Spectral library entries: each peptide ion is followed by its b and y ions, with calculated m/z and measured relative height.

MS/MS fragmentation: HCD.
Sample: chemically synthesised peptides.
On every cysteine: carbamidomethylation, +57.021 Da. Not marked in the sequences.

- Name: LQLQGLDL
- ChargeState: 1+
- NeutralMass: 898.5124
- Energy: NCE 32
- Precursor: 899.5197
MZ           Relative     annotation
242.15       999          b2+
247.13       120          y2+
355.23       260          b3+
417.23       30           y4+
483.29       40           b4+
540.31       120          b5+
545.29       100          y5+
653.40       40           b6+
658.38       90           y6+
768.43       40           b7+
786.44       70           y7+

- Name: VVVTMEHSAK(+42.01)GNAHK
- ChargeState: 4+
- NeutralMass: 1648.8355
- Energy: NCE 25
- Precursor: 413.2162
MZ           Relative     annotation
147.11       40           y1+
199.14       220          b2+
284.17       30           y2+
355.21       10           y3+
417.87       30           y11+++
427.73       10           y8++
451.55       150          y12+++
484.57       170          y13+++
496.26       120          y9++
526.27       60           y5+
560.78       120          y10++
626.30       569          y11++
676.82       999          y12++
696.38       30           y6+
726.36       70           y13++
767.42       30           y7+
854.45       70           y8+
991.51       10           y9+

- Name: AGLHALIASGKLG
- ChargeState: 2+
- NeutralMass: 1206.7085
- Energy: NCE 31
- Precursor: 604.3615
MZ           Relative     annotation
189.12       270          y2+
242.15       270          b3+
317.22       140          y3+
374.24       120          y4+
379.21       450          b4+
450.25       709          b5+
461.27       190          y5+
483.79       470          y10++
510.30       210          b11++
532.31       290          y6+
540.33       150          y11++
563.33       629          b6+
566.85       999          b12++
645.39       240          y7+
676.41       679          b7+
747.45       549          b8+
758.48       180          y8+
829.51       340          y9+
834.48       390          b9+
891.50       320          b10+
966.57       60           y10+
1019.60      170          b11+

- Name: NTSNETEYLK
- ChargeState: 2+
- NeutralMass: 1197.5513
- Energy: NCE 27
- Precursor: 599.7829
MZ           Relative     annotation
147.11       120          y1+
216.10       400          b2+
260.20       80           y2+
303.13       20           b3+
423.26       110          y3+
492.24       10           y8++
542.76       60           y9++
546.22       20           b5+
552.30       70           y4+
653.35       190          y5+
782.39       140          y6+
896.44       360          y7+
983.47       999          y8+
1084.52      60           y9+